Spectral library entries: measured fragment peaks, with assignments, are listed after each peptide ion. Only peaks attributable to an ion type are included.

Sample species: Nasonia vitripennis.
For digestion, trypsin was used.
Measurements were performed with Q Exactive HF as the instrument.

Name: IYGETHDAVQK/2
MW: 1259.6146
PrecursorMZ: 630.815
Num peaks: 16
110.07 8 immonium H
129.10 55 y1-H2O
130.09 15 y1-NH3
136.08 80 immonium Y
147.11 48 y1
249.16 100 a2
258.14 9 y2-NH3
277.16 24 b2
492.74 37 y9++
560.30 11 y5
574.27 66 y10++
697.36 10 y6
798.41 35 y7
984.47 81 y9
986.46 10 b9
1147.54 26 y10
Match probability: 99%

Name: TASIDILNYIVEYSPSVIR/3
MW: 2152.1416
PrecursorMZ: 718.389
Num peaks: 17
173.09 21 b2
173.13 12 SI-CO internal
175.12 29 y1
201.12 41 SI internal
229.12 29 ID internal
286.18 13 y5++
571.36 65 y5
658.39 60 y6
810.43 12 b8-H2O
821.45 90 y7
828.44 17 b8
950.49 71 y8
973.50 14 b9-H2O
974.49 13 b9-NH3
991.51 27 b9
1049.56 100 y9
1162.64 13 y10
Match probability: 99%

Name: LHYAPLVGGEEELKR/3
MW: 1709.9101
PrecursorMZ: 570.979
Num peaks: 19
136.08 16 immonium Y
175.12 30 y1
183.15 12 PL-CO internal
211.14 16 PL internal
223.15 14 a2
234.12 17 b4-H2O++
251.15 47 b2
414.21 21 b3
459.24 20 y8++
485.25 32 b4
508.77 11 y9++
545.35 10 y4
582.30 21 b5
613.84 38 y11++
674.38 17 y5
695.39 39 b6
860.45 19 y7
917.47 100 y8
1016.54 30 y9
Match probability: 99%

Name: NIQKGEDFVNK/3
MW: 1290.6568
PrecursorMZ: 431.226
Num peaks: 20
101.07 19 immonium Q
120.08 34 immonium F
129.10 100 y1-H2O
130.09 17 y1-NH3
147.11 41 y1
200.14 96 a2
228.13 10 b2
243.14 10 y2-H2O
244.13 18 y2-NH3
257.16 17 QK internal
261.16 56 y2
262.16 5 b5-H2O++
360.22 29 y3
468.74 17 y8++
507.29 26 y4
523.77 35 y9-H2O++
524.26 59 y9-NH3++
622.32 15 y5
808.38 31 y7
936.48 5 y8
Match probability: 99%